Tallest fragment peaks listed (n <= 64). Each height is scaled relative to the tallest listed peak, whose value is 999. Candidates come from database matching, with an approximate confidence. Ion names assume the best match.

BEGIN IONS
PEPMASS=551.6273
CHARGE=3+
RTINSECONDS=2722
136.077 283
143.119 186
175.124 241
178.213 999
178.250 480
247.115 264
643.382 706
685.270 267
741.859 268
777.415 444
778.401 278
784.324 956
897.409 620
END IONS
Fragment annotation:
643.382 → y6
777.415 → y15++
784.324 → b8
897.409 → b9
143.119 → a2
136.077 → imm(Y)
Candidate peptides: {"VAGNYAADLLPNTLAK, carrying a sodium ion in place of a proton (+21.982 Da) at an undetermined site": "40%", "something unlisted": "60%"}
Observed mass: 1651.860 Da

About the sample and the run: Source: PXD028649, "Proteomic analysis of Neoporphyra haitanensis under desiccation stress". Origin (species): Pyropia haitanensis. The sample: material: thalli; treatment: desiccation to 5% relative water content. Digestion protease: trypsin. These are HCD spectra acquired on Orbitrap Fusion Lumos.